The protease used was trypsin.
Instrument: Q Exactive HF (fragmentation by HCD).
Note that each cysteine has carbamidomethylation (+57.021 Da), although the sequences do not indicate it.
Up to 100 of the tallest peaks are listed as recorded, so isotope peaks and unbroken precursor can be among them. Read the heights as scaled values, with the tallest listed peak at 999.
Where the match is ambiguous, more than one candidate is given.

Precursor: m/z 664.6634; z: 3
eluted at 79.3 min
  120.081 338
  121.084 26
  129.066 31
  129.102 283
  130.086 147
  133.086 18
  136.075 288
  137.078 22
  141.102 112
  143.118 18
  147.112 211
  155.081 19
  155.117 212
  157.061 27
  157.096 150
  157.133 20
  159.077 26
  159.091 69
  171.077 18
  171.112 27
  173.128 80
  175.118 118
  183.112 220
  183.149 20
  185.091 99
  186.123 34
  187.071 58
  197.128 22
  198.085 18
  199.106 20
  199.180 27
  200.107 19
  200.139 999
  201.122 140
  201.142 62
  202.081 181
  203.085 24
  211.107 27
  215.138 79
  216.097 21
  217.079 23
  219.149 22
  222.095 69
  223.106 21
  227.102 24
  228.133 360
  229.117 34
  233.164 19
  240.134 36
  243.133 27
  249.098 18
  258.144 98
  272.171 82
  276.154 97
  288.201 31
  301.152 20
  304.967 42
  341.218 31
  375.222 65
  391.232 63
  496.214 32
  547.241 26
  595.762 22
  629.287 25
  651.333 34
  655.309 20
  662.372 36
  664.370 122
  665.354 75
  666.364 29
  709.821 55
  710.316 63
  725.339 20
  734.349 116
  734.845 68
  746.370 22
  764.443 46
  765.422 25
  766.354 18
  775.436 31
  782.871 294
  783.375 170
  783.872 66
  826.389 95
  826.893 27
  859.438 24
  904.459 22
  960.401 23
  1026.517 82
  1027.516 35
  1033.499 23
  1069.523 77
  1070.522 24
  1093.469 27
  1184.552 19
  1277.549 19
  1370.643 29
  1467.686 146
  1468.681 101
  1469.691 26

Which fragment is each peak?
y1+ 147.112; y2+ 276.154; y3+ 375.222; y5+ 651.333; y6+ 766.354; y8+ 1069.523; y9+ 1184.552; y10+ 1370.643; y11+ 1467.686; y11++ 734.349; y12++ 782.871; y13++ 826.389; b2+ 228.133; b3+ 341.218; y1-H2O+ 129.102; y1-NH3+ 130.086; y2-H2O+ 258.144; y7-H2O+ 904.459; y11-H2O++ 725.339; b2-NH3+ 211.107; a2+ 200.139; internal SP-CO 157.096; internal IS-CO 173.128; internal IS-H2O 183.112; internal SP 185.091; internal IS 201.122; internal EV 229.117; internal PPWD 496.214; imm(F) 120.081; imm(W) 159.091; imm(F) iso1 121.084; a2+ iso1 201.142; y11++ iso1 734.845; y12++ iso1 783.375; y12++ iso2 783.872; y13++ iso1 826.893; y8+ iso1 1070.522; y11+ iso1 1468.681; y11+ iso2 1469.691

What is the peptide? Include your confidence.
- NIISPPWDFRDFEVEK: 99%